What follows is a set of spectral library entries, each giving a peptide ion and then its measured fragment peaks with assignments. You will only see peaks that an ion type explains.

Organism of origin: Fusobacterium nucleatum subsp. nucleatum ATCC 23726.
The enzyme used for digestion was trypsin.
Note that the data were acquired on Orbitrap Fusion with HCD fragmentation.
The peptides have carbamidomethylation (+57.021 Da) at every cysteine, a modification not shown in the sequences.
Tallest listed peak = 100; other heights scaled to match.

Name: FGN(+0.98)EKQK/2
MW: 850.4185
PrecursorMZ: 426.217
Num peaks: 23
120.080 100 imm(F)
129.101 22 y1-18
130.085 3 y1-17
147.112 4 y1
177.101 8 a2
205.097 7 b2
257.160 6 y2-18
257.652 2 y4-18^2
258.146 10 y2-17
275.171 7 y2
302.098 2 int(GN(+0.98)E)
324.171 5 y5^2
352.682 4 y6^2
373.174 2 int(N(+0.98)EK)
403.266 8 y3
430.194 3 int(GN(+0.98)EK)
501.229 3 int(N(+0.98)EKQ)
514.298 3 y4-18
532.310 12 y4
647.336 7 y5
686.348 3 y6-18
687.336 4 y6-17
704.359 22 y6
Confidence: firm

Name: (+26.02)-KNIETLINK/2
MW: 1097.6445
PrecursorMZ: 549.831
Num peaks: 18
127.123 15 a1
129.102 100 y1-18
130.086 30 y1-17
147.113 54 y1
155.118 50 b1
244.130 41 y2-17
261.157 95 y2
374.244 16 y3
541.318 68 prec-17^2
594.326 21 b5-18
595.316 37 b5-17
612.335 26 b5
707.409 27 b6-18
708.400 38 b6-17
725.421 63 b6
830.505 18 y7
838.515 18 b7
944.546 21 y8
Confidence: good